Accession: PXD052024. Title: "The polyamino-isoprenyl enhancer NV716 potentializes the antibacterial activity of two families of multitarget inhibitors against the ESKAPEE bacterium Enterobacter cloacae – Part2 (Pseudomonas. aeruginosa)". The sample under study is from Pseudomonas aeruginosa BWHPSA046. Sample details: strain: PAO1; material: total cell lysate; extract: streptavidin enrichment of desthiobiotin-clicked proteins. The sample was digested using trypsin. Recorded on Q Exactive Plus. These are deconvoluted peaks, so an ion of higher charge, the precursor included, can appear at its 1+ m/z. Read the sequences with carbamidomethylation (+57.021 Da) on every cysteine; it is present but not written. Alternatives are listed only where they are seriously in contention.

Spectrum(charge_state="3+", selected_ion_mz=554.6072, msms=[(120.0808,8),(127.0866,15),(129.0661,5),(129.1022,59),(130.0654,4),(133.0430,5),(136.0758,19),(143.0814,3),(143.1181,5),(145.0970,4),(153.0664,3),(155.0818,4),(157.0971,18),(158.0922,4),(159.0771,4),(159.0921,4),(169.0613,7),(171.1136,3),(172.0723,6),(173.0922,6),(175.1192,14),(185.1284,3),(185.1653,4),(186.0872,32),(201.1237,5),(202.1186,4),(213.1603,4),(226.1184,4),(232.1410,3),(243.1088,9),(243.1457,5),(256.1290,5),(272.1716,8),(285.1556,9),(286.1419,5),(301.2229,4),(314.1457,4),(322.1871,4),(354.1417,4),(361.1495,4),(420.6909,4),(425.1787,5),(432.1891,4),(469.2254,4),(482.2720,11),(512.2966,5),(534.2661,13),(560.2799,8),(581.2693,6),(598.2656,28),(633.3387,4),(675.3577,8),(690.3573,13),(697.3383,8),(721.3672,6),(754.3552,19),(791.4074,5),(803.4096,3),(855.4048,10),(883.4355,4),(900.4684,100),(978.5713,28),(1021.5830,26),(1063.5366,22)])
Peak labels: 175.1192 [y1 +R], 512.2966 [y4 +SIH], 675.3577 [y5 +Y], 803.4096 [y6 +Q], 900.4684 [y7 +P], 1063.5366 [y8 +Y], 157.0971 [b2 +GV], 286.1419 [b3 +E], 158.0922 [y1-NH3], 883.4355 [y7-NH3], 581.2693 [b7-H2O], 129.1022 [a2], 129.0661 [int(AG)], 172.0723 [int(GN)], 186.0872 [int(NA)], 201.1237 [int(SI)], 226.1184 [int(PQ)], 243.1088 [int(AGN)], 314.1457 [int(AGNA)], 136.0758 [imm(Y)]
Top hit: GVEAGNAYPQYSIHR
Est. probability: 0.99
Molecular formula: C73H108N22O23 | Protein match: 5-methylphenazine-1-carboxylate 1-monooxygenase (phzS, Q9HWG9) | Protein positions: 92-106 | Observed mass: 1660.800 Da